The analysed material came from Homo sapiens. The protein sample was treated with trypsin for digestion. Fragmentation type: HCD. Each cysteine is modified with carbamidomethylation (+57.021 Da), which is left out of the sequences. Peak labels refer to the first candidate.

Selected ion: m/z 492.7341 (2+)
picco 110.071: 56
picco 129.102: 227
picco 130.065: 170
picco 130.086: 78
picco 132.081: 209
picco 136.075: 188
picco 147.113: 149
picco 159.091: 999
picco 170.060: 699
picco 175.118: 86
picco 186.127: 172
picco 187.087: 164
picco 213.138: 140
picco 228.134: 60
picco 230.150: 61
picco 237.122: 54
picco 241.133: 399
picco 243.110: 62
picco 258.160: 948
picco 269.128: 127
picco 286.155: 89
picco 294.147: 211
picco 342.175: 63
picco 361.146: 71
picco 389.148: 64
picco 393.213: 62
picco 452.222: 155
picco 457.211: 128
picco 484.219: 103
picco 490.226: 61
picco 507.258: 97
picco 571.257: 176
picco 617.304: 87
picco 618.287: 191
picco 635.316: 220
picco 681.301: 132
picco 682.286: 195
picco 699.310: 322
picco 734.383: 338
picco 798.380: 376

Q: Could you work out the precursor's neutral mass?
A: From (m/z − 1.00728) × 2 we get 983.454 Da.

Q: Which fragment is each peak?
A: 147.113 is y1 +K, 294.147 is y2 +M(+15.99), 457.211 is y3 +Y, 571.257 is y4 +N, 699.310 is y5 +Q, 798.380 is y6 +V, 286.155 is b2 +WV, 129.102 is y1-H2O, 130.086 is y1-NH3, 230.150 is y2-CH4SO, 393.213 is y3-CH4SO, 507.258 is y4-CH4SO, 635.316 is y5-CH4SO, 682.286 is y5-NH3, 734.383 is y6-CH4SO, 258.160 is a2, 484.219 is parent-NH3++, 228.134 is int VQ, 243.110 is int QN, 342.175 is int VQN, 136.075 is imm(Y), 159.091 is imm(W)

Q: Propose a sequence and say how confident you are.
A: WVQNYM(+15.99)K
Estimated probability: 0.99
Runners-up: none in contention

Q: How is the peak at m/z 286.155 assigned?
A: m/z 286.155 corresponds to b2, i.e. the first 2 residues (WV), charge 1+.